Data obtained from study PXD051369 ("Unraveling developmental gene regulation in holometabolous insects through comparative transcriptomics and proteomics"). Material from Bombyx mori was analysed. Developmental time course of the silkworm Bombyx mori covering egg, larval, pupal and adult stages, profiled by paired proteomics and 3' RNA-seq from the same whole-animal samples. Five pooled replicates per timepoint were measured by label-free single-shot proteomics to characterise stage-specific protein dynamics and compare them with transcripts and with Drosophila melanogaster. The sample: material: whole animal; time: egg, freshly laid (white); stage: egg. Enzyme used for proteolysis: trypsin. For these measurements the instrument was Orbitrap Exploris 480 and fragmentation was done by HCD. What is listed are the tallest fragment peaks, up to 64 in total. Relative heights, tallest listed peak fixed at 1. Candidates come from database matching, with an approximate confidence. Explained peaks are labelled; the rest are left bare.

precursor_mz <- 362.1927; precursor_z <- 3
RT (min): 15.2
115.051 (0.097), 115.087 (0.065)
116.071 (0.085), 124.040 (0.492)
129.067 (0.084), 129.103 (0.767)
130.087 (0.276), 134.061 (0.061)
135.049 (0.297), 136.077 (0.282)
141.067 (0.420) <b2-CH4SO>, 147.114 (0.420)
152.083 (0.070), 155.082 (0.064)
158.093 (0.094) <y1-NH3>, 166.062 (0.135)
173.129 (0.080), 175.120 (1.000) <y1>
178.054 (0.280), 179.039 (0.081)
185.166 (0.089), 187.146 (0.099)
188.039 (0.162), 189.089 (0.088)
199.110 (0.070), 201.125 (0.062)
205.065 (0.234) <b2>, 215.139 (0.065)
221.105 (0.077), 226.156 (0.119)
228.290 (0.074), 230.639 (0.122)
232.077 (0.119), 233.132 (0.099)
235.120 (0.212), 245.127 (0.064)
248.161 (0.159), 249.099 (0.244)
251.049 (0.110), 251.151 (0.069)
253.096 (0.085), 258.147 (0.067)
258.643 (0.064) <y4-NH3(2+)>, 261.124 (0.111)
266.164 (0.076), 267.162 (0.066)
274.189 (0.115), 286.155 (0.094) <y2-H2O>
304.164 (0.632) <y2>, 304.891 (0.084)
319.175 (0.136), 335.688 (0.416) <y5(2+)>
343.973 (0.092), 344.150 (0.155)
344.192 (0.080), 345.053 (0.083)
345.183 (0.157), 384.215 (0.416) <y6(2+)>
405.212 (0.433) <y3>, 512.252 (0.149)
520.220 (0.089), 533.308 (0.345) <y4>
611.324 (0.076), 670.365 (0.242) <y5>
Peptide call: GM(ox)IPHKTER
Confidence in the match: confident
Formula: C45H77N15O14S | Calculated monoisotopic mass: 1083.5495 Da | Explained intensity: 37% | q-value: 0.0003 | Protein match: Large ribosomal subunit protein uL13 (RpL13A, Q5UAS5) | Protein's organism: Bombyx mori | Precursor neutral mass: 1083.556 Da